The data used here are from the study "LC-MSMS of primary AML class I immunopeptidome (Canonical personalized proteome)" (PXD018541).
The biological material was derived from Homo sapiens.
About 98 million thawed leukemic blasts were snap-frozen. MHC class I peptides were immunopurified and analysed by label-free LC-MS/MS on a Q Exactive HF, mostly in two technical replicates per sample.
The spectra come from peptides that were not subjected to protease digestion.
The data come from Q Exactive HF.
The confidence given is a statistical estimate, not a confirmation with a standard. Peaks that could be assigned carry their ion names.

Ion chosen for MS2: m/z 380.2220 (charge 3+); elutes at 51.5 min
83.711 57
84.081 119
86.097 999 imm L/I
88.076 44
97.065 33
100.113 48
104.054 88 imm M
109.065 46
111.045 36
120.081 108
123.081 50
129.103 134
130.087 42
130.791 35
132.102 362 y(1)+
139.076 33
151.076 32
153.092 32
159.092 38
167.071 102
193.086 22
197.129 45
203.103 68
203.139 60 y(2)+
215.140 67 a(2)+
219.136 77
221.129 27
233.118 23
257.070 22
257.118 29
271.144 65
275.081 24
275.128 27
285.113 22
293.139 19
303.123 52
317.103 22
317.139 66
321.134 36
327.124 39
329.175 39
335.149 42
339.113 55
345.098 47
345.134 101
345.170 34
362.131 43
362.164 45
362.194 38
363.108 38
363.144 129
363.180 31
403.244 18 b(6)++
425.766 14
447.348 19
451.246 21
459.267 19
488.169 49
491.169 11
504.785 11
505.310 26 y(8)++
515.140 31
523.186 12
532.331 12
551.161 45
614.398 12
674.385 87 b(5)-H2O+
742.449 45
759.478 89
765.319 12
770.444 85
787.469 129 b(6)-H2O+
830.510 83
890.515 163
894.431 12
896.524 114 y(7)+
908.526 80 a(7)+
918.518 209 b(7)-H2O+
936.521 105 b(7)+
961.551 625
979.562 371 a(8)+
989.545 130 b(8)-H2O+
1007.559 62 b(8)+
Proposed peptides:
1) ELHRRLMAL (high, 99%)
Share of listed intensity explained: 44% | Bond coverage: 5 of 8 | Protein: Protein ENL (MLLT1, Q03111) | Protein positions: 501-509 | Species: Homo sapiens